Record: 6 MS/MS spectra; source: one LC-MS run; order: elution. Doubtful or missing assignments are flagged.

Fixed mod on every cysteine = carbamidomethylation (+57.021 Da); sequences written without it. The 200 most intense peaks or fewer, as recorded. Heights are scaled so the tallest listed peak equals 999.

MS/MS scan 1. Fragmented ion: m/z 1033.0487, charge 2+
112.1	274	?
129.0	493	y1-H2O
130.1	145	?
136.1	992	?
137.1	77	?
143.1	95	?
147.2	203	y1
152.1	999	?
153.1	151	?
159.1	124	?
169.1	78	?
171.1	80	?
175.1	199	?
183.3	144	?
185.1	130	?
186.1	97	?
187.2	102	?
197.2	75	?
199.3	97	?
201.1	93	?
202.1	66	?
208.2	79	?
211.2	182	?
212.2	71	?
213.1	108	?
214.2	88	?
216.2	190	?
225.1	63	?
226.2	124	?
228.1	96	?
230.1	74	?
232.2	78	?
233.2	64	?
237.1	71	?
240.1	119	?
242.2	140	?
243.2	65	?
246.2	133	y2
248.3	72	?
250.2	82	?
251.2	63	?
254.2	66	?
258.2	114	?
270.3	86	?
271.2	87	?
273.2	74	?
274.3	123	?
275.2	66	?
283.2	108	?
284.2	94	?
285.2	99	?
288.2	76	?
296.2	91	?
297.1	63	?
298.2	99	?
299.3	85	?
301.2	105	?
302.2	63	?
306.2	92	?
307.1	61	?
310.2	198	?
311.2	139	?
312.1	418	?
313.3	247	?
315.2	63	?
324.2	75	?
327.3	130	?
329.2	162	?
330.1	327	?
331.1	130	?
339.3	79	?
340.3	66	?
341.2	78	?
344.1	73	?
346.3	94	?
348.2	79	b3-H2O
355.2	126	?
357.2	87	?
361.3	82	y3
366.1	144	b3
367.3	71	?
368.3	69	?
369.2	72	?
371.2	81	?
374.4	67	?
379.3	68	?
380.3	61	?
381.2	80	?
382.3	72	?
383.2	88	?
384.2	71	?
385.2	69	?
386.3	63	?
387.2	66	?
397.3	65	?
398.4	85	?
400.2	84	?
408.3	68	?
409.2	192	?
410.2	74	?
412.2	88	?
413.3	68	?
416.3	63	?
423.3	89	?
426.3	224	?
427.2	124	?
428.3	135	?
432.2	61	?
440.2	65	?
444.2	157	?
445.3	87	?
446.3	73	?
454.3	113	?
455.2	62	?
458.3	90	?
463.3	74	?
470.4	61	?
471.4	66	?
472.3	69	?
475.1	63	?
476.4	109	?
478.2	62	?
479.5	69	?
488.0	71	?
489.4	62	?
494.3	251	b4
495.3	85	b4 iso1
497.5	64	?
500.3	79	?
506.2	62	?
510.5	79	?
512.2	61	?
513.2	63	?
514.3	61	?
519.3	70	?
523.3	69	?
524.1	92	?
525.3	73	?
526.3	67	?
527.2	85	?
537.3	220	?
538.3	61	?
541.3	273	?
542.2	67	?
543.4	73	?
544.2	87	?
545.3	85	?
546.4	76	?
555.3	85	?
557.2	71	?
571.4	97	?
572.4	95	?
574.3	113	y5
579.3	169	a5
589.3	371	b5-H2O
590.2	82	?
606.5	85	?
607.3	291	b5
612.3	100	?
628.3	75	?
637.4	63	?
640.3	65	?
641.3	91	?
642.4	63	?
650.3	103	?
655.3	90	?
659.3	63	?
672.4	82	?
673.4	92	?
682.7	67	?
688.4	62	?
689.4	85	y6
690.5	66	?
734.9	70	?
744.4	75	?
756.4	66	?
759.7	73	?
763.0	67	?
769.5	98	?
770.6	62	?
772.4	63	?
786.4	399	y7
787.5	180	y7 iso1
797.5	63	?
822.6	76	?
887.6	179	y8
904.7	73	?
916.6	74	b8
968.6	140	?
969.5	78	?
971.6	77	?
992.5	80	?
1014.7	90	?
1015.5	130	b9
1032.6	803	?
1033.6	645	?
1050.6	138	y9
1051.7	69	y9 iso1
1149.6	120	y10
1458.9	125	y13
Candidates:
  YN(+0.98)SKLPIVVYTPDNVDVK 95%
Elemental formula: C95H149N21O30 | Stretches of unproven order: Y1-S3, P6-V8, N14-V15

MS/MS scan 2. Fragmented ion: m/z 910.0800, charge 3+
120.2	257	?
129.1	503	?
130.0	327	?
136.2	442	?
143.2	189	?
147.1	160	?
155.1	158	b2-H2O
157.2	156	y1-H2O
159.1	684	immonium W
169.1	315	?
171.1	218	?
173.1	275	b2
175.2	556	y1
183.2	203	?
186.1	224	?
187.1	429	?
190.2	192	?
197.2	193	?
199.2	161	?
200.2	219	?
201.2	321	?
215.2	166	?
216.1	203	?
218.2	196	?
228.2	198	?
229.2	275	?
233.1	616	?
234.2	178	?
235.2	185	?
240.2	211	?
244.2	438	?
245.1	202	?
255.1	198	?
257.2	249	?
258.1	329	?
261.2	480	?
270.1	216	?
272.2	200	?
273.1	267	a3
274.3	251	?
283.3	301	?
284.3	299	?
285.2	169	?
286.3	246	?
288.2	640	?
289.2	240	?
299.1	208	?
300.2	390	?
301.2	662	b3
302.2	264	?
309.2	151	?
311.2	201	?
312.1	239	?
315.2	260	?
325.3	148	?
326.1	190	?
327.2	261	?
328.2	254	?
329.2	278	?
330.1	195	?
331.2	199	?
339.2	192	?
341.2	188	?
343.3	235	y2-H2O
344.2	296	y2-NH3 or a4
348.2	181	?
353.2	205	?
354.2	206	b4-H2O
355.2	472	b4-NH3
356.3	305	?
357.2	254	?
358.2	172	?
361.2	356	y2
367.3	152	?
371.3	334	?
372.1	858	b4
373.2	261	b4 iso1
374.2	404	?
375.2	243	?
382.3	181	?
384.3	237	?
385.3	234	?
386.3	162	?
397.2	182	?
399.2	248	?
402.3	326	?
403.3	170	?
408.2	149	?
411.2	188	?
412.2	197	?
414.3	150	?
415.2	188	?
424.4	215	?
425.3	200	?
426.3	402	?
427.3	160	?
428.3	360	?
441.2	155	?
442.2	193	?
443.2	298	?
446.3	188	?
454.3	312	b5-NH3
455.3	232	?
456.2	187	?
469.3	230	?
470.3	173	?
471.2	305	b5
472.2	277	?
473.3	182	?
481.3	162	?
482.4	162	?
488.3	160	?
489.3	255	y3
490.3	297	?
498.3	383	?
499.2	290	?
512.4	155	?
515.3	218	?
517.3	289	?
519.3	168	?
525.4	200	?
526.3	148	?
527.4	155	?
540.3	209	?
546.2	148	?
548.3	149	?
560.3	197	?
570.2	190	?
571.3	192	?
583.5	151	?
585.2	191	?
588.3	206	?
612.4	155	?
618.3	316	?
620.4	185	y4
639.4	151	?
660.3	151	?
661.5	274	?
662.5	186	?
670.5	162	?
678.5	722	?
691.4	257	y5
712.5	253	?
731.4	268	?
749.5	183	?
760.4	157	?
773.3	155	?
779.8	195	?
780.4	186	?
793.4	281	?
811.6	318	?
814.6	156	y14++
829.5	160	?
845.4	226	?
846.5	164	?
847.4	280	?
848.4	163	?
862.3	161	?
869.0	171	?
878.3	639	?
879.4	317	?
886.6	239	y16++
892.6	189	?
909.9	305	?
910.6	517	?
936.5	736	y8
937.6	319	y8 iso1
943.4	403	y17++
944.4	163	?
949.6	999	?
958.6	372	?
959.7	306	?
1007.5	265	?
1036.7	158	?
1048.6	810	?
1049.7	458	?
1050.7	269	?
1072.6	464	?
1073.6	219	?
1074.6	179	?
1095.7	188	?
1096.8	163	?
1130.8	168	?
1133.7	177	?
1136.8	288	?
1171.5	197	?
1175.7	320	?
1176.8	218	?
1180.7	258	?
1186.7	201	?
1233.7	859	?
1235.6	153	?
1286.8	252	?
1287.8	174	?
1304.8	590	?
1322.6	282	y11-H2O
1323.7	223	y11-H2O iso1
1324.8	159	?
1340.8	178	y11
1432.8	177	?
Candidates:
  N(+0.98)GQAVGTNTIGSSEACMLGGMAMKWR 90%
Elemental formula: C111H182N34O38S4 | Stretches of unproven order: N1-G2, G6-T9, G11-S12, S13-A15, C16-L18, G19-M21

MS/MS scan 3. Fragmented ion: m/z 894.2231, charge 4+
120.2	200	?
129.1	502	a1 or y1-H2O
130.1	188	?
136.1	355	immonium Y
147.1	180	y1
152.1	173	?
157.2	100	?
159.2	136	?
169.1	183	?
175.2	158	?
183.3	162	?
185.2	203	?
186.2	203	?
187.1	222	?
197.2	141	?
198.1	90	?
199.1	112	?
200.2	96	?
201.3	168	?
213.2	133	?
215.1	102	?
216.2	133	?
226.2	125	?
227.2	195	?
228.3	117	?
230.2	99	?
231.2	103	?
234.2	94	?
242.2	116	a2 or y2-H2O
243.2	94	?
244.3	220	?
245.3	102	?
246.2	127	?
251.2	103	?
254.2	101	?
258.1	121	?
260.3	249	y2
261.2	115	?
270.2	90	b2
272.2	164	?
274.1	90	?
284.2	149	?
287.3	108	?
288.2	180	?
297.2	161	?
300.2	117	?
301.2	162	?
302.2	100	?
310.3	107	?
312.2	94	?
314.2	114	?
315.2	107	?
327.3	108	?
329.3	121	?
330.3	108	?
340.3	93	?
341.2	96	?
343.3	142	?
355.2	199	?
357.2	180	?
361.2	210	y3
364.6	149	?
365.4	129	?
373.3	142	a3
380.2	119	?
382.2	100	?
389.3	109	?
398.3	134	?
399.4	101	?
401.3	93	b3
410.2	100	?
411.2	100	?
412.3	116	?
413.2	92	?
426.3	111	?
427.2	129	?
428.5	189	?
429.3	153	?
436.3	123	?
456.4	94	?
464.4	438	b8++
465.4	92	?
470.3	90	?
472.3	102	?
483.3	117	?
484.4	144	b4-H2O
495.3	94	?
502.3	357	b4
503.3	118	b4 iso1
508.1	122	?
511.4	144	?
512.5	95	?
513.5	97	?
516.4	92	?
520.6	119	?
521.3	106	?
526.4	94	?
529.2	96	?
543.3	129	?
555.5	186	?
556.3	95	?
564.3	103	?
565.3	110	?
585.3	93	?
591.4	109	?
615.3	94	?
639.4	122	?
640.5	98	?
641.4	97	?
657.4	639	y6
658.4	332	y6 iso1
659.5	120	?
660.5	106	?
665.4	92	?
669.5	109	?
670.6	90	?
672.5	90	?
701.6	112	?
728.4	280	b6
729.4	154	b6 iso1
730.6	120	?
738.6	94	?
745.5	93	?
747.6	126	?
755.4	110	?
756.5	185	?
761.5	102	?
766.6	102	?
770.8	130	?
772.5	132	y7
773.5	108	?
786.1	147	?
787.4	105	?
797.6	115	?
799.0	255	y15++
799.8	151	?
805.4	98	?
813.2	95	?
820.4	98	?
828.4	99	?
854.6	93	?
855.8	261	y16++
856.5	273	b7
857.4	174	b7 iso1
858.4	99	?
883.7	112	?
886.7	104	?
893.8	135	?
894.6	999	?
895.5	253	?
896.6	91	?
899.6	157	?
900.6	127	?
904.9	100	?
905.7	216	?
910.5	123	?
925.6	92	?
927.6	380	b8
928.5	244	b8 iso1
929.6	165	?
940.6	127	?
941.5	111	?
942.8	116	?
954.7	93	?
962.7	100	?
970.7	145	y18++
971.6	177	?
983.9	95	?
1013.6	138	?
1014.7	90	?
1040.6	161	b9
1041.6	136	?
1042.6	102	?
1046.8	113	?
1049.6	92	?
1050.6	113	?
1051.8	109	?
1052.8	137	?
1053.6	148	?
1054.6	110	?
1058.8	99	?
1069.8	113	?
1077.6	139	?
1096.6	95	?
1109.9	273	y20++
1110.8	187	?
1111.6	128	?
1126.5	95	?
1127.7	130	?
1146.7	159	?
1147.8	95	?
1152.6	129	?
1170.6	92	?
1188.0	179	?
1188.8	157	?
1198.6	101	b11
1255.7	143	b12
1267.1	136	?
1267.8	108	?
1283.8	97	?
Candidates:
  RIMTPEQALSAGVDYMVIGRPVTQSVDPAQTLK at M+2 80%
  RIMTPEQALAAGVDYM(+15.99)VIGRPVTQSVDPAQTLK at M+2 10%

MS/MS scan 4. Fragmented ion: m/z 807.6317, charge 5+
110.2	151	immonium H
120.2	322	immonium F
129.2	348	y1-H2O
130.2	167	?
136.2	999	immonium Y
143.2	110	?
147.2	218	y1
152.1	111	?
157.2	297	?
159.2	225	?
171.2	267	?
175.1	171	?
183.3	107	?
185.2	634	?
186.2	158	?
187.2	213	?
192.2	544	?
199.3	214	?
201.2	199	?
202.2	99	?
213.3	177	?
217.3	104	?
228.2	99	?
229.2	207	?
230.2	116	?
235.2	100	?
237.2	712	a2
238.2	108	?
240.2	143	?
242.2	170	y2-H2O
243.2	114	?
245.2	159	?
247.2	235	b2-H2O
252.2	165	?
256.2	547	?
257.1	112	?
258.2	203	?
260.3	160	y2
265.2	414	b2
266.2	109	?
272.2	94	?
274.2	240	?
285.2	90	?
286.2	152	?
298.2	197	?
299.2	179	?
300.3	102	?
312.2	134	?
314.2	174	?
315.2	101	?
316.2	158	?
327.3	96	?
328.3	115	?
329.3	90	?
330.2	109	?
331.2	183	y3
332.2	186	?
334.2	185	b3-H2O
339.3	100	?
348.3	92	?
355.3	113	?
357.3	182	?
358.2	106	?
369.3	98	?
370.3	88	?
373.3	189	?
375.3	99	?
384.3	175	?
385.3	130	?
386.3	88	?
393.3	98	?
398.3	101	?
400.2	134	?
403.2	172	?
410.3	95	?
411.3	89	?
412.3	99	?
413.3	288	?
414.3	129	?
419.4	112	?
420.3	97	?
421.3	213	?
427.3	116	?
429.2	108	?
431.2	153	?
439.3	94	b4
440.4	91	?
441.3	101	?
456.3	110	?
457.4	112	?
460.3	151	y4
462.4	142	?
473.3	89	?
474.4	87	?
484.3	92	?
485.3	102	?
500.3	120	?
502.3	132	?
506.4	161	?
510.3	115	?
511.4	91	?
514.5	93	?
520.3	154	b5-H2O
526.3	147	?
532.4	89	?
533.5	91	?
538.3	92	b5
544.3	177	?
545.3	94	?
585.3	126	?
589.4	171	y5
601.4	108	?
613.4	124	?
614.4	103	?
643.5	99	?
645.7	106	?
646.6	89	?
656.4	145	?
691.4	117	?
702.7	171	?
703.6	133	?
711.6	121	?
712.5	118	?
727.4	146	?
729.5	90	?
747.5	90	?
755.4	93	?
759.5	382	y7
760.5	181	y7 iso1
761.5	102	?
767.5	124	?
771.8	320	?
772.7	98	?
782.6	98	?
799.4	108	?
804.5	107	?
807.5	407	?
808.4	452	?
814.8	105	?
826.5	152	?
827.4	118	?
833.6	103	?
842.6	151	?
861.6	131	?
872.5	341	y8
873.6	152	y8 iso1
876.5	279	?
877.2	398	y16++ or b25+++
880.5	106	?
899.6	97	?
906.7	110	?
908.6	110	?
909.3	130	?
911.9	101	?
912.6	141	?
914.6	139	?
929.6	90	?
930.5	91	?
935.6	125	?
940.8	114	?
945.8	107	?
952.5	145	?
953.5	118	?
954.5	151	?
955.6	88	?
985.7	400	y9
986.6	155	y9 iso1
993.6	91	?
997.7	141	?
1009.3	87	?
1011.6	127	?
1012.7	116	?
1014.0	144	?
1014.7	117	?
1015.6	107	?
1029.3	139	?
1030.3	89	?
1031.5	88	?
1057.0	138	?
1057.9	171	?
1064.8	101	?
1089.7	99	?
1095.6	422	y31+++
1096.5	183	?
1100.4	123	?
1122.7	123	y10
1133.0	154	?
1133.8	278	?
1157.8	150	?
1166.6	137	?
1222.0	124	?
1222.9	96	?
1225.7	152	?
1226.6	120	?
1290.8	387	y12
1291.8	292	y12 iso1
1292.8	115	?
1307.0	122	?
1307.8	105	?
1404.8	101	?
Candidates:
  YTSSVVIDESVIQGIKDAASFAPLHN(+0.98)PAHLIGIEEALK 75%
  YTSSVVIDESVIQGIKDAASFAPLHNPAHLIGIEEALK at M+1 20%

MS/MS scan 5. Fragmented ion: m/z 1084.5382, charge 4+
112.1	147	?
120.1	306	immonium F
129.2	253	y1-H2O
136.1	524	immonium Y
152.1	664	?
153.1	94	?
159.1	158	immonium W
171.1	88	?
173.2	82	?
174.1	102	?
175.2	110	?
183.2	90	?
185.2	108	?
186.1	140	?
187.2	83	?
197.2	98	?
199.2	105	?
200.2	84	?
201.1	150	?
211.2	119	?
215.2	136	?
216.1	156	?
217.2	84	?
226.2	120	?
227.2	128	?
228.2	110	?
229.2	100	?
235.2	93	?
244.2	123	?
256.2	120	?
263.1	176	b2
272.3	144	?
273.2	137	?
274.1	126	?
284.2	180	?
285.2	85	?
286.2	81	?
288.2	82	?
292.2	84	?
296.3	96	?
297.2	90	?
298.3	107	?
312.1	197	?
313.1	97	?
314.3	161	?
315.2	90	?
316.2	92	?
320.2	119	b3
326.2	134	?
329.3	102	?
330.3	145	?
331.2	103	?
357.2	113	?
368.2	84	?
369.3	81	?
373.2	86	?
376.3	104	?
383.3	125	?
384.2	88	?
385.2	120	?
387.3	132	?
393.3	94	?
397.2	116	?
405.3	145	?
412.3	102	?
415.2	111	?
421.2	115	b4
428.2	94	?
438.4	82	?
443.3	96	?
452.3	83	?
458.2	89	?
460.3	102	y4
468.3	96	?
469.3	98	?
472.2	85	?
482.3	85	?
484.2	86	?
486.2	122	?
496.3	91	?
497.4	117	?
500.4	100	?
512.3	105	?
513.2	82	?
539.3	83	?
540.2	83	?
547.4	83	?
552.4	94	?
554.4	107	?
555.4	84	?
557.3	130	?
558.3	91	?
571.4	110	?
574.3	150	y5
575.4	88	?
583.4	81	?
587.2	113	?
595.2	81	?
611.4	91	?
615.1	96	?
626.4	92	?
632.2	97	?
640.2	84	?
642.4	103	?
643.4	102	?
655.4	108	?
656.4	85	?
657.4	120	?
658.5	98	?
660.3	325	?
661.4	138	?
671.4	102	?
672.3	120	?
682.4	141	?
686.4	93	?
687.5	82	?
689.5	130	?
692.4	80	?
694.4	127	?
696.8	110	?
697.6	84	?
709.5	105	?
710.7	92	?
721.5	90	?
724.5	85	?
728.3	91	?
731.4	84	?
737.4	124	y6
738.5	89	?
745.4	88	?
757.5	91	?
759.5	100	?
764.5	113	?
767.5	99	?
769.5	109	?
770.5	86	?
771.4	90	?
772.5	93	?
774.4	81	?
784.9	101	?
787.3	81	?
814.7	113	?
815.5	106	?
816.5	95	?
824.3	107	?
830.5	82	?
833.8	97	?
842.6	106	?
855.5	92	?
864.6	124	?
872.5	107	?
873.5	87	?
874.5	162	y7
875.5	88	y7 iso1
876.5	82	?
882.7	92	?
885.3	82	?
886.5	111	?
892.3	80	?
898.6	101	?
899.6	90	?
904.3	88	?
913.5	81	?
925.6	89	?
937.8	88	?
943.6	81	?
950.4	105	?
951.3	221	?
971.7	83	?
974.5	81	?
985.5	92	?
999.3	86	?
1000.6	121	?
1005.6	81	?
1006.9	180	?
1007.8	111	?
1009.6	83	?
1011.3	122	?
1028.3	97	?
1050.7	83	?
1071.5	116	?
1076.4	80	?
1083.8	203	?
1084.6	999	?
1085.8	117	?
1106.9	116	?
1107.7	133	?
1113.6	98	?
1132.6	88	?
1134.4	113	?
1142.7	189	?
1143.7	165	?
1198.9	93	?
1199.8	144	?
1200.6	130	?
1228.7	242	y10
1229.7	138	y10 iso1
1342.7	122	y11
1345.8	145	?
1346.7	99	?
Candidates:
  FDGTPWSTDKDGIIMCLLAAEITAVTGKNPQEHYNELAK at M+1 99%
Elemental formula: C191H297N49O62S2 | Stretches of unproven order: F1-D2, P5-K28, P30-E32, E36-K39

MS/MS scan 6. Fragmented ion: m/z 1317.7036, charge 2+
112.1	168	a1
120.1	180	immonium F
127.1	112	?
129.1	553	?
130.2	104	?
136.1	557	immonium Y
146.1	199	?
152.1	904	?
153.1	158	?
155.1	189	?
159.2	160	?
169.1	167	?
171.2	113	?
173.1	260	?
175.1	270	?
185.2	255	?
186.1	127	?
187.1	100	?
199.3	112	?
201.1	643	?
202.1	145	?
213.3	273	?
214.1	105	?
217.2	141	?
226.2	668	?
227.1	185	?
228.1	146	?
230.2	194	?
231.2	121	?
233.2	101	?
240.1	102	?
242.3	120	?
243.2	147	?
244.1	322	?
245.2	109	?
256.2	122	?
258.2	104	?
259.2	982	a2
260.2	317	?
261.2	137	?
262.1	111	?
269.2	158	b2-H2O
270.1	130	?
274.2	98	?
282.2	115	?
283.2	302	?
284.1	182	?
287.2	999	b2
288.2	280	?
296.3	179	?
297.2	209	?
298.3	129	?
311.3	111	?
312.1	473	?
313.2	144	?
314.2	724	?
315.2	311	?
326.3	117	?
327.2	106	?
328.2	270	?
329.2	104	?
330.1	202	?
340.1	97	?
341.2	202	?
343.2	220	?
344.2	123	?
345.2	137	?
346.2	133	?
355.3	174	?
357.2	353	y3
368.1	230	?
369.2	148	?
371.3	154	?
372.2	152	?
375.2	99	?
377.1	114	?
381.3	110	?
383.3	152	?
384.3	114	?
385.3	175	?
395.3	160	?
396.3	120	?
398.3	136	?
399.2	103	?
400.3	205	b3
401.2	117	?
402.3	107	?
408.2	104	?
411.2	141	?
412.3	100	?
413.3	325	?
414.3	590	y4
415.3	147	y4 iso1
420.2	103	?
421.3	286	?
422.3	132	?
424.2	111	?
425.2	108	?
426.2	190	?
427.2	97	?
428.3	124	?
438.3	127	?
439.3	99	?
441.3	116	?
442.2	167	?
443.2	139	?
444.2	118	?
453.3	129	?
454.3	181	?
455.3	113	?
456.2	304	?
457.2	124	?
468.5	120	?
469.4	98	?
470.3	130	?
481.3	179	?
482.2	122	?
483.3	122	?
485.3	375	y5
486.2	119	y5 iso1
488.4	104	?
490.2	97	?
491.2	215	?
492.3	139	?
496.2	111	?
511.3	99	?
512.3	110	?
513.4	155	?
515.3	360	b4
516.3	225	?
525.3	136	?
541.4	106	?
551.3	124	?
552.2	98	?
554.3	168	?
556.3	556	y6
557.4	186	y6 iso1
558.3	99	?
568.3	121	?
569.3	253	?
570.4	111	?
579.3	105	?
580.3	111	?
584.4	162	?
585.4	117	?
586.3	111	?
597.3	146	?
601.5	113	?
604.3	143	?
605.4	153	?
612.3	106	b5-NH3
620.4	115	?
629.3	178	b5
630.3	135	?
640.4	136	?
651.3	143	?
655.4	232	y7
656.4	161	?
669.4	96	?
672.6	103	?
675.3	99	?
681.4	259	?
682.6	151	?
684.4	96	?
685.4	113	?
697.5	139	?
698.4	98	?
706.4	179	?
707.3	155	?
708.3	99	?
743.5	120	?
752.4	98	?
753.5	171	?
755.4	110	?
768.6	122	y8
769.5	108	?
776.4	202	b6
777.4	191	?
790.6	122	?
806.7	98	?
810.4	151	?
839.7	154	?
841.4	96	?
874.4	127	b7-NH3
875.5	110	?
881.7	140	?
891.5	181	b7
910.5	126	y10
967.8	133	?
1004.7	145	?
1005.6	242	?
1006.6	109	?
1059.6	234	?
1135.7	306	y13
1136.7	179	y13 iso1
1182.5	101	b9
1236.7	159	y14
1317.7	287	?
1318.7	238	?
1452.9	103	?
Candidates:
  (+26.02)-LFIDNFDKYTDTPAGAALVAAGPKL 90%
Stretches of unproven order: L1-F2, K8-Y9, T10-D11, P13-G15, P23-L25

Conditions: This sample is of Escherichia coli origin. The sample: material: cell pellet; medium: Mueller-Hinton II broth; time: overnight culture. Proteolysis: trypsin. Precursors were fragmented using HCD; instrument: Orbitrap Fusion Lumos. Expect fragment mass errors of up to 0.5 m/z.